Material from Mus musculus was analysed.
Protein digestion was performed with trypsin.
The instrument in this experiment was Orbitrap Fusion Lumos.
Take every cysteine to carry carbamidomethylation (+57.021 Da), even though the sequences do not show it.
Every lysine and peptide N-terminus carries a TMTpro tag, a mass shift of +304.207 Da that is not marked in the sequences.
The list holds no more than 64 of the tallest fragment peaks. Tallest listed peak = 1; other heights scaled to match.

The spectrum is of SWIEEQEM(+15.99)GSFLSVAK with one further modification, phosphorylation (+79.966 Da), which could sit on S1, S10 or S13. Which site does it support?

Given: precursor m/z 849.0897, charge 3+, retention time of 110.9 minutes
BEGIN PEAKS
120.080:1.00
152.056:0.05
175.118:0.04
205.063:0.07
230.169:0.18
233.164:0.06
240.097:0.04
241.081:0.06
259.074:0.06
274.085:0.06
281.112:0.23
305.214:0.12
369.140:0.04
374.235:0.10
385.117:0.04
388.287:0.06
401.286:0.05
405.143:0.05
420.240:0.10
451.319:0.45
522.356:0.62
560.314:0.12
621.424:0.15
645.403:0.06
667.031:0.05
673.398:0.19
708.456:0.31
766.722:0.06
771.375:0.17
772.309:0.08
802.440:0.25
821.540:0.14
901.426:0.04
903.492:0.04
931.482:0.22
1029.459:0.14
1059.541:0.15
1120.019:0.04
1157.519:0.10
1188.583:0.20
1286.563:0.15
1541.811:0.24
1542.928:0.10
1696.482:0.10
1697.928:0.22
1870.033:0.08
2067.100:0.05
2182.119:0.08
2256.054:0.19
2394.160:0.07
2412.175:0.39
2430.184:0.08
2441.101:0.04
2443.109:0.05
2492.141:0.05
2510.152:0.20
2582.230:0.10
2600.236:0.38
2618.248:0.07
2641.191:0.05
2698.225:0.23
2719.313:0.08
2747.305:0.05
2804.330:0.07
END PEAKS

S1 accounts for b(3) at 771.375, b(5) at 1029.459 and b(7) at 1286.563, which S10 cannot do. A modification at S1 accounts for y(4) at 708.456, b(3) at 771.375 and b(7) at 1286.563, whereas one at S13 does not. S(+79.97)WIEEQEM(+15.99)GSFLSVAK, modified at S1.

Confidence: 0.99
Peak identities: imm(F) 120.080, y(2) 522.356, y(1) 451.319, y(4) 708.456, b(4)-H3PO4 802.440, b(5)-H3PO4 931.482, b(7)-H3PO4 1188.583, b(3)-H3PO4 673.398, b(3) 771.375, b(6)-H3PO4 1059.541, y(3) 621.424, b(7) 1286.563, b(5) 1029.459, y(5) 821.540, intact tag 305.214, b(2)-H3PO4 560.314, b(6) 1157.519, int M(+15.99)G 205.063, int QEM(+15.99) 405.143